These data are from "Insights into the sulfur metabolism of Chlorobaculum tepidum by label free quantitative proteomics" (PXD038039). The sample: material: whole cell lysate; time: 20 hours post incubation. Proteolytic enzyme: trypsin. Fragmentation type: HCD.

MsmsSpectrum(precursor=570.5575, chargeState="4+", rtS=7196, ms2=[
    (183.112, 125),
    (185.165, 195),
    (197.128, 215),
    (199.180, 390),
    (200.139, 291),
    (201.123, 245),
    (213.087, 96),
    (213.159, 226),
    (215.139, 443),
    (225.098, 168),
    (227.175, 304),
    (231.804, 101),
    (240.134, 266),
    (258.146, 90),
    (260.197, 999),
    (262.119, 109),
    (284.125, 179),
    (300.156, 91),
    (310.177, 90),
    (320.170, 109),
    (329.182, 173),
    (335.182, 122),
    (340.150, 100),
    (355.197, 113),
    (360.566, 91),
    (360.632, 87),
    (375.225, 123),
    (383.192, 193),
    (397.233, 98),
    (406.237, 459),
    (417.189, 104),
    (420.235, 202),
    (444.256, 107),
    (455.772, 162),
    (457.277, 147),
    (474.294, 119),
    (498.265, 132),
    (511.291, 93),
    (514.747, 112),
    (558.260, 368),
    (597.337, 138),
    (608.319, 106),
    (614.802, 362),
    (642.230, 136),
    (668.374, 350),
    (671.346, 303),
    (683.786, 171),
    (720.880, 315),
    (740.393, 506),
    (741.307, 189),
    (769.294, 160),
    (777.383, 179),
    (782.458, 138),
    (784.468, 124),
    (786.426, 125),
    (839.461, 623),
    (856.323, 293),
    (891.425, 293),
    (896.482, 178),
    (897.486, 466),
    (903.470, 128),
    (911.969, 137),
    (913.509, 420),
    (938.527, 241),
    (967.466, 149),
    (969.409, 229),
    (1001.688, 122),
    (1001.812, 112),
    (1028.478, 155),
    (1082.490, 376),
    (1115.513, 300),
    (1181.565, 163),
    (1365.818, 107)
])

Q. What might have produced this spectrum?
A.
- AKEKPDAVVLISHNGMDVDIK - very high, 99%

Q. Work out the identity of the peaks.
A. 183.11: b2-NH3, 185.17: int. VL-CO, 199.18: int. LI-CO, 200.14: b2, 201.12: int. IS, 213.09: int. PD, 213.16: int. VL, 225.10: int. SH, 227.18: int. LI, 240.13: int. KE-H2O, 258.15: int. KE, 260.20: y2, 284.13: int. PDA, 329.18: b3, 335.18: b6 2+, 355.20: int. EKP, 375.23: y3, 383.19: int. PDAV, 420.24: b8 2+, 457.28: b4, 474.29: y4, 514.75: y9 2+, 558.26: y10 2+, 608.32: y17 3+, 614.80: y11 2+, 671.35: y12 2+, 720.88: y13 2+, 740.39: b7, 777.38: y7, 839.46: b8, 891.43: y8, 903.47: b17 2+, 911.97: y17 2+, 938.53: b9, 1028.48: y9, 1115.51: y10

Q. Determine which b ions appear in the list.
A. b2, b3, b4, b6, b7, b8, b9 and b17.

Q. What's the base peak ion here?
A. The m/z 260.197 peak is y2, meaning the last 2 residues (IK), charge 1+.

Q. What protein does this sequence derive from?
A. Sulfur oxidation protein SoxB (soxB, Q8KDM5), residues 308 to 328.

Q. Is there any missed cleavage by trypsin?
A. 1, after K2.